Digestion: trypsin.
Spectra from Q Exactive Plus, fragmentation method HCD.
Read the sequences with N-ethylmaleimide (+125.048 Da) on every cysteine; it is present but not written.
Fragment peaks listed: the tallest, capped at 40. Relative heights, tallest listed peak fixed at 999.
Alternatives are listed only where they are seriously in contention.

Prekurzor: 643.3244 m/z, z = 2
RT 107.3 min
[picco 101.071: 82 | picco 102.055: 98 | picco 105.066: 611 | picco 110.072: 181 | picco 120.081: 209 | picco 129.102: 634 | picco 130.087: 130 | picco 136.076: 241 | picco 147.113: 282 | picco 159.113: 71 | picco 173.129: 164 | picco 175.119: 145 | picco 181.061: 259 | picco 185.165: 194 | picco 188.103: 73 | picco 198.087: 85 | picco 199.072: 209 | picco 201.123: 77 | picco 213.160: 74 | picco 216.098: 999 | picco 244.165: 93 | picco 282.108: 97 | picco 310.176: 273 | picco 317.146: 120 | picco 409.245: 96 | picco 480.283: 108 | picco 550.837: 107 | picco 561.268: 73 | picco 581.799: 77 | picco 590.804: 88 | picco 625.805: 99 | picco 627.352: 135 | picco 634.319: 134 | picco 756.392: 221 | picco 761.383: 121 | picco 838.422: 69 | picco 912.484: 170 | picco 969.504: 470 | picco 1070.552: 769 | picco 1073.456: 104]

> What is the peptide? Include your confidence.
SQTGGVEFAVYK
Confidence in the match: high, 99%

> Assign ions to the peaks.
Imm-Q (101.07); Imm-E (102.06); Imm-F (120.08); y1-H2O (129.10); y1-NH3 (130.09); Imm-Y (136.08); y1 (147.11); a2 (188.10); b2-H2O (198.09); b2-NH3 (199.07); b2 (216.10); y2 (310.18); b3 (317.15); y3 (409.25); y4 (480.28); y11-H2O++ (590.80); y5 (627.35); p-H2O++ (634.32); y6 (756.39); y8 (912.48); y9 (969.50); y10 (1070.55)

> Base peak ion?
The annotation at m/z 216.098 is b2, which stands for the first 2 residues (SQ), charge 1+.

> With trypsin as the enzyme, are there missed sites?
Count: 0.